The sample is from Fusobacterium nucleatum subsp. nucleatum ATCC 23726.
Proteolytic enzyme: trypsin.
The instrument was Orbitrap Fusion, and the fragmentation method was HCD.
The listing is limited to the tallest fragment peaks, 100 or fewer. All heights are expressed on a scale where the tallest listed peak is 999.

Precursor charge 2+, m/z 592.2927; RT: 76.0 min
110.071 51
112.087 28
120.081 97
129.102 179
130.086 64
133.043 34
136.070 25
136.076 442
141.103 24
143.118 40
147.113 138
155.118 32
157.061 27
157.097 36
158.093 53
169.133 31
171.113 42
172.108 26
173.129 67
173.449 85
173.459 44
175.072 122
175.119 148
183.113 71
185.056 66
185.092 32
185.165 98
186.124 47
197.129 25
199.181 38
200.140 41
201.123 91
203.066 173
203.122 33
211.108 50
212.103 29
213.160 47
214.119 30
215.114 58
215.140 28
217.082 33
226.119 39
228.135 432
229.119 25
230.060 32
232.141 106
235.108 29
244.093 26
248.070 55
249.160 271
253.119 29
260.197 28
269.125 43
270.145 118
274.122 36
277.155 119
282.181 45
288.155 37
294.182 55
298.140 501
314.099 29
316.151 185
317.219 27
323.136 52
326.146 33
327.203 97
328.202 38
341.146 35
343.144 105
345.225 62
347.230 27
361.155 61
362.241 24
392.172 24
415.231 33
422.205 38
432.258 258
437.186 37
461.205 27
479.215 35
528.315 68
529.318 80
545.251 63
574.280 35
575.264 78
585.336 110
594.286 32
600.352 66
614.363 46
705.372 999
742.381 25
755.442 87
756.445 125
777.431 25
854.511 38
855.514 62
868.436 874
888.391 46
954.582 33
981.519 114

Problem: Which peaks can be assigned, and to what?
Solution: y6 = 705.37; y7 = 868.44; b3-H2O = 298.14; imm. Y = 136.08; internal-LY-CO = 249.16; y4 = 432.26; b3 = 316.15; b2 = 203.07; y1 = 175.12; a2 = 175.07; internal-LY = 277.16; y8 = 981.52; y2 = 232.14; internal-IC[Carbamidomethyl]S-H2O = 343.14; internal-SL = 201.12; y5-NH3 = 575.26; internal-SL-H2O = 183.11; internal-SL-CO = 173.13; b2-H2O = 185.06; y3 = 345.23; internal-IC[Carbamidomethyl]S = 361.16; y2-NH3 = 215.11; internal-C[Carbamidomethyl]S = 248.07; y1-NH3 = 158.09; internal-IG = 171.11; internal-IG-CO = 143.12; y3-NH3 = 328.20; internal-YIC[Carbamidomethyl] = 437.19; a3 = 288.16; internal-IC[Carbamidomethyl] = 274.12; b4 = 479.22; imm. C(cam) = 133.04; y4-NH3 = 415.23; internal-C[Carbamidomethyl]S-H2O = 230.06; imm. R-NH3 = 112.09; b4-H2O = 461.21

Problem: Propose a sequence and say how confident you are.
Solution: DSLYIC[Carbamidomethyl]SIGR (0.99)

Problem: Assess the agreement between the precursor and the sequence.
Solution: From the calculated m/z, 592.2924, an error of +0.5 ppm follows.